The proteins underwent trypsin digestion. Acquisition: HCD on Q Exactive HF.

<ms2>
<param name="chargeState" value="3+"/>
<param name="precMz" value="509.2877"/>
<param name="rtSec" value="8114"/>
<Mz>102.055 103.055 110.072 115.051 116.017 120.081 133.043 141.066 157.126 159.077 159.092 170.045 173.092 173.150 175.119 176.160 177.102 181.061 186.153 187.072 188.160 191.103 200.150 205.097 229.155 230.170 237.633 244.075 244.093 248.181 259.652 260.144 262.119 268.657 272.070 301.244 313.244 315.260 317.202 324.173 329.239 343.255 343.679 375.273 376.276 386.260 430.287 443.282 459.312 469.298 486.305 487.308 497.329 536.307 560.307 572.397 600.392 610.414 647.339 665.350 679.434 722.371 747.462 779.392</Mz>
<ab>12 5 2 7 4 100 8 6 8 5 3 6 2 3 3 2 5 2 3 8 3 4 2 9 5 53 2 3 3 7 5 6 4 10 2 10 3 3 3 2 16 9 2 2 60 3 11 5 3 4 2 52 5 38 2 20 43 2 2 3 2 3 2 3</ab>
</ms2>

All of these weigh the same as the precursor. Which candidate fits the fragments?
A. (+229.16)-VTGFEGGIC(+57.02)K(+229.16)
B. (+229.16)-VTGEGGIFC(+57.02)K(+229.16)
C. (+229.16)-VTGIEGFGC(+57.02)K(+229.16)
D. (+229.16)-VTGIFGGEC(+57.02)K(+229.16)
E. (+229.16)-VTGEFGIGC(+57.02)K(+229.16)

Answer: D
Counting the matched b and y ions gives 6 for A, 6 for B, 7 for C, 11 for D and 6 for E.

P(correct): 99%
Fragment annotation: 102.055 [immonium E], 115.051 [internal-GG], 120.081 [immonium F], 133.043 [immonium C(cam)], 141.066 [internal-TG-H2O], 159.077 [internal-TG], 177.102 [internal-FG-CO], 187.072 [internal-GE], 205.097 [internal-FG], 230.170 [whole tag], 244.093 [internal-GGE], 260.144 [y(2)-NH3^2], 262.119 [internal-FGG], 268.657 [y(2)^2], 301.244 [a(1)], 324.173 [y(3)-H2O^2], 329.239 [b(1)], 376.276 [y(1)], 430.287 [b(2)], 459.312 [a(3)], 469.298 [b(3)-H2O], 487.308 [b(3)], 536.307 [y(2)], 572.397 [a(4)], 600.392 [b(4)], 647.339 [y(3)-H2O], 665.350 [y(3)], 722.371 [y(4)], 747.462 [b(5)], 779.392 [y(5)]